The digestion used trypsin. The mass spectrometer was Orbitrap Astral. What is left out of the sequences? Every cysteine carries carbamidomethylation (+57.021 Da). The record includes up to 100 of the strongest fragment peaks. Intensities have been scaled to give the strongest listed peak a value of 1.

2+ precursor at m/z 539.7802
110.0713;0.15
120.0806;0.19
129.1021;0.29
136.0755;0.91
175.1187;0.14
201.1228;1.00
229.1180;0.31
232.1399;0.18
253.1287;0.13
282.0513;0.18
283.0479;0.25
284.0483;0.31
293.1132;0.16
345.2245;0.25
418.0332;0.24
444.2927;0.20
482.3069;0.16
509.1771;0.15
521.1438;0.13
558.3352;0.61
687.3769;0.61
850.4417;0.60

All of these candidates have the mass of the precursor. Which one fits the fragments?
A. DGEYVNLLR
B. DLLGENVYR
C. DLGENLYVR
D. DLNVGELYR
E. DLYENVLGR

E. b and y ions with a match: 1 for A, 3 for B, 3 for C, 3 for D and 8 for E.

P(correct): 0.99
Labelled peaks:
175.12: y1
232.14: y2
345.22: y3
444.29: y4
558.34: y5
687.38: y6
850.44: y7
229.12: b2
201.12: a2
293.11: int(YE)
136.08: Y immonium